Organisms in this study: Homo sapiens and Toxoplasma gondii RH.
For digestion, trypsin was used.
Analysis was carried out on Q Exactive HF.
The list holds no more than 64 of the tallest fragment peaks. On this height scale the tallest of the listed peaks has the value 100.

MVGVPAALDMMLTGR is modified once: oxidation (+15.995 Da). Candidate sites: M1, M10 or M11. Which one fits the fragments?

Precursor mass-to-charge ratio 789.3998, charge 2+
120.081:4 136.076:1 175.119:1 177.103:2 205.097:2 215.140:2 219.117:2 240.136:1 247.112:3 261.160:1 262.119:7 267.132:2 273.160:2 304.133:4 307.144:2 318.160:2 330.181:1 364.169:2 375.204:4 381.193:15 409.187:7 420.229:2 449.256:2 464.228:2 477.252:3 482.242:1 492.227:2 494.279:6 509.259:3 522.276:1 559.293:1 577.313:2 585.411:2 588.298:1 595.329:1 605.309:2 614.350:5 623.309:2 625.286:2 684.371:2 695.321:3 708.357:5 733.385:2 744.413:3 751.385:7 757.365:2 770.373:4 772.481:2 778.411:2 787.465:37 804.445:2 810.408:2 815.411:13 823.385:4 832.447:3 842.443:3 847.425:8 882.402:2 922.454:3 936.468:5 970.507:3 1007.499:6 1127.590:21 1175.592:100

The modification lies on M1, hence M[Oxidation]VGVPAALDMMLTGR. The signal assigned to y6 at 708.357, y9 at 1007.499 and y11 at 1175.592 is compatible with M1 and not with M10. M1 fits y6 at 708.357, y9 at 1007.499 and y11 at 1175.592; the alternative, M11, fails to.

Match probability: 99%
Peak assignments:
y1 175.119
a2 219.117
b3-CH4SO 240.136
b2 247.112
b3 304.133
b5-H2O 482.242
y5 577.313
y11^2 588.298
y6 708.357
y7 823.385
y8 936.468
y9 1007.499
y11 1175.592